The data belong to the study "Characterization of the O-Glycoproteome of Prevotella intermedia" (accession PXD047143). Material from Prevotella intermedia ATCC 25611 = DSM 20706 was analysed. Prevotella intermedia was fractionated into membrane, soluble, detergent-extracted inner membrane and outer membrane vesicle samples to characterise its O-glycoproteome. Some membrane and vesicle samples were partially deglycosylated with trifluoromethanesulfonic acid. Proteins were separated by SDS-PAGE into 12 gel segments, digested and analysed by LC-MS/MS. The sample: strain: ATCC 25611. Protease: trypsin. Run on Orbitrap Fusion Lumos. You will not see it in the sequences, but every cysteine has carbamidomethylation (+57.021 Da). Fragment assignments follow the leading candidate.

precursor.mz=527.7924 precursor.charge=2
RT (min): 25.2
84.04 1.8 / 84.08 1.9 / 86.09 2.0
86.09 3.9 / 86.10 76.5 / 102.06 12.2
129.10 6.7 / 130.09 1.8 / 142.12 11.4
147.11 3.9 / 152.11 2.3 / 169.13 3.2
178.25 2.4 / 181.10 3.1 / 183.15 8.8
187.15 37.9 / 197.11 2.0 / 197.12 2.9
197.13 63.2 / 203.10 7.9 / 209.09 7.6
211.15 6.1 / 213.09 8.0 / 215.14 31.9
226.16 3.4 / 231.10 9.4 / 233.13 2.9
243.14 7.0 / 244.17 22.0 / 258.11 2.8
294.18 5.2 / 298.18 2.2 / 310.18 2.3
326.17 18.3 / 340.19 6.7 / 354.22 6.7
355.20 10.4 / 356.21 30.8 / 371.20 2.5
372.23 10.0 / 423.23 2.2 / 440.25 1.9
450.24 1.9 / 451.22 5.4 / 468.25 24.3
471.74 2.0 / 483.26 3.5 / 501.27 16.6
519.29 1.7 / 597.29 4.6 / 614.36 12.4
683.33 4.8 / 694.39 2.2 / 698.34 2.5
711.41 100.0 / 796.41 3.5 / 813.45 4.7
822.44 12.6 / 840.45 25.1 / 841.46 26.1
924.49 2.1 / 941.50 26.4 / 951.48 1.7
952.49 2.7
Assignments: [(84.04, "E-H2O immonium"), (84.08, "K-NH3 immonium"), (86.10, "L/I immonium"), (102.06, "E immonium"), (129.10, "y1-H2O"), (130.09, "y1-NH3"), (147.11, "y1"), (183.15, "PL-CO internal"), (187.15, "a2"), (197.13, "b2-H2O"), (203.10, "TE-CO internal"), (211.15, "PL internal"), (213.09, "TE-H2O internal"), (215.14, "b2"), (226.16, "y2-H2O"), (231.10, "TE internal"), (243.14, "LE internal"), (244.17, "y2"), (258.11, "EQ internal"), (326.17, "b3-H2O"), (340.19, "EPL internal"), (354.22, "y3-H2O"), (355.20, "y3-NH3"), (356.21, "y6^2"), (371.20, "LEQ internal"), (372.23, "y3"), (423.23, "b4-H2O"), (468.25, "PLEQ internal"), (483.26, "y4-H2O"), (501.27, "y4"), (614.36, "y5"), (694.39, "y6-NH3"), (711.41, "y6"), (822.44, "y7-H2O"), (840.45, "y7"), (841.46, "y7 M+1"), (941.50, "y8")]
First choice: ITEPLEQPK
Estimated probability: 99%
PTMs: none; Bond coverage: 8 of 8; Neutral mass: 1053.570 Da